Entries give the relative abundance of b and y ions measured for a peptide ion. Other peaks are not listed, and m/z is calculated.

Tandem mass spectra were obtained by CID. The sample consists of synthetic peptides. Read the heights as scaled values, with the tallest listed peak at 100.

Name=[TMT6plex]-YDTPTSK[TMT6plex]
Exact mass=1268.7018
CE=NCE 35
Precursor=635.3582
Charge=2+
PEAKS
376.276=6%(y1) 463.308=7%(y2) 508.260=100%(b2) 564.355=3%(y3) 609.308=9%(b3) 661.408=12%(y4)
762.456=77%(y5) 807.409=2%(b5) 894.441=1%(b6)
$$$$

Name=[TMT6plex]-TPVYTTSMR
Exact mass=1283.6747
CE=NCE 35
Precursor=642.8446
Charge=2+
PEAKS
306.159=1%(y2) 331.218=31%(b1) 393.191=2%(y3) 428.271=3%(b2) 429.213=1%(y7^2+) 477.739=3%(y8^2+)
494.239=2%(y4) 527.339=9%(b3) 595.287=5%(y5) 690.402=9%(b4) 758.350=8%(y6) 791.450=6%(b5)
857.419=3%(y7) 892.498=6%(b6) 954.471=100%(y8) 979.530=7%(b7) 1110.570=5%(b8)
$$$$

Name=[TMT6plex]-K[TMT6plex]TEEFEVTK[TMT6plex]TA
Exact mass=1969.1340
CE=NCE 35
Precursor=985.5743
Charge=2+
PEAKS
547.318=4%(b5^2+) 548.361=17%(y3) 587.428=42%(b1) 611.840=14%(b6^2+) 641.840=2%(y9^2+) 649.408=35%(y4)
661.374=6%(b7^2+) 688.476=11%(b2) 711.898=3%(b8^2+) 748.477=36%(y5) 817.518=34%(b3) 877.519=28%(y6)
890.527=100%(b9^2+) 941.050=92%(b10^2+) 946.561=43%(b4) 1024.588=37%(y7) 1093.629=20%(b5) 1153.630=30%(y8)
1222.672=66%(b6) 1282.673=19%(y9) 1321.740=37%(b7) 1383.720=42%(y10) 1422.788=17%(b8) 1780.046=1%(b9)
$$$$

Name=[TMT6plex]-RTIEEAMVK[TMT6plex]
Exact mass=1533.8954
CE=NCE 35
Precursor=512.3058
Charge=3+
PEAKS
193.639=2%(b1^2+) 244.163=5%(b2^2+) 300.705=4%(b3^2+) 303.696=1%(y3^2+) 365.226=41%(b4^2+) 376.276=77%(y1)
386.271=2%(b1) 403.736=1%(y5^2+) 429.748=100%(b5^2+) 465.266=43%(b6^2+) 468.257=2%(y6^2+) 475.344=83%(y2)
487.319=2%(b2) 530.787=53%(b7^2+) 580.321=25%(b8^2+) 600.403=4%(b3) 606.385=41%(y3) 677.422=36%(y4)
729.446=5%(b4) 806.464=13%(y5) 858.488=8%(b5) 929.525=13%(b6) 935.507=2%(y6) 1048.591=2%(y7)
1060.566=9%(b7) 1159.634=5%(b8)
$$$$

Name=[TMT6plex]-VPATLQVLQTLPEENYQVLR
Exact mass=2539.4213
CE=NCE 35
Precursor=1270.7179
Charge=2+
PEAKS
387.271=1%(y3) 497.328=2%(b3) 515.330=2%(y4) 598.376=6%(b4) 630.833=2%(y10^2+) 678.393=3%(y5)
711.460=10%(b5) 745.386=1%(y12^2+) 792.436=11%(y6) 801.928=1%(y13^2+) 839.519=25%(b6) 851.462=5%(y14^2+)
915.491=1%(y15^2+) 921.479=13%(y7) 938.587=23%(b7) 972.033=1%(y16^2+) 1022.557=1%(y17^2+) 1050.521=4%(y8)
1051.671=20%(b8) 1058.076=3%(y18^2+) 1106.602=15%(y19^2+) 1147.574=100%(y9) 1179.730=21%(b9) 1260.658=17%(y10)
1280.778=9%(b10) 1361.706=31%(y11) 1393.862=16%(b11) 1489.765=23%(y12) 1490.914=17%(b12) 1602.849=30%(y13)
1619.957=8%(b13) 1701.917=18%(y14) 1749.000=6%(b14) 1829.976=14%(y15) 1863.042=2%(b15) 1943.060=4%(y16)
$$$$

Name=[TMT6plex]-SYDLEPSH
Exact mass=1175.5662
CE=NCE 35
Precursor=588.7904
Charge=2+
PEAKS
243.109=5%(y2) 317.202=2%(b1) 340.162=62%(y3) 469.204=2%(y4) 480.266=6%(b2) 582.288=17%(y5)
595.292=25%(b3) 697.315=2%(y6) 708.377=6%(b4) 837.419=100%(b5) 934.472=4%(b6) 1021.504=25%(b7)
$$$$

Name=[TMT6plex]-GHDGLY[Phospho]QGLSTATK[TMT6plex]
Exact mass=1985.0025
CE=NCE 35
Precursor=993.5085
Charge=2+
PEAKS
287.192=1%(b1) 376.276=9%(y1) 424.251=8%(b2) 477.323=9%(y2) 539.278=100%(b3) 540.739=22%(b7^2+)
548.361=8%(y3) 596.299=5%(b4) 649.408=7%(y4) 709.383=7%(b5) 719.832=2%(b11^2+) 736.440=15%(y5)
849.524=4%(y6) 850.416=5%(y13^2+) 906.546=16%(y7) 952.413=6%(b6) 1034.604=5%(y8) 1080.471=6%(b7)
1137.493=3%(b8) 1250.577=8%(b9) 1277.634=6%(y9) 1390.718=1%(y10) 1447.740=62%(y11) 1509.694=2%(b12)
1562.766=4%(y12)
$$$$